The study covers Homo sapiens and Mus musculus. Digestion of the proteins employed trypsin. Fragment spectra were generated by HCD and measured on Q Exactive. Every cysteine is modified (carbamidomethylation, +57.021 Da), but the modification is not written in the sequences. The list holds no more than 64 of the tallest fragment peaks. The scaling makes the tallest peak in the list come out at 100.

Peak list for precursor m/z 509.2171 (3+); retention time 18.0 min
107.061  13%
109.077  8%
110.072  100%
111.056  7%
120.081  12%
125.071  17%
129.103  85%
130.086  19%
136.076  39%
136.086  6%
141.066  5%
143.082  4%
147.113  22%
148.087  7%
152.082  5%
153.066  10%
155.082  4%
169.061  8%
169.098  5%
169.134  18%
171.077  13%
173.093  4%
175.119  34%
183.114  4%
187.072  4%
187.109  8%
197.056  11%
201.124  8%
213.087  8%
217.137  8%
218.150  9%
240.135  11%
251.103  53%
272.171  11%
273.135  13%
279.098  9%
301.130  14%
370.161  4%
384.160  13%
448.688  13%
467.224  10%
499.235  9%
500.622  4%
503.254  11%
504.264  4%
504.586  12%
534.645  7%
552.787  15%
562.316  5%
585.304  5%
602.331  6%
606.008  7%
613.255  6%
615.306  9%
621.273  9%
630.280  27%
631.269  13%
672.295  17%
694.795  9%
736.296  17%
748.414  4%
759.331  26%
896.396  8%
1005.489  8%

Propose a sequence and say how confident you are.
HYEAEHEYYER (99%)

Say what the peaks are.
110.072,immonium H
136.076,immonium Y
175.119,y1
630.280,y4
759.331,y5
301.130,b2
448.688,b7++
384.160,b6++
273.135,a2
467.224,y3
694.795,y10++
896.396,y6
613.255,y9++

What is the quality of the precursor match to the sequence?
Theory gives m/z 509.2163; the error is then +1.6 ppm.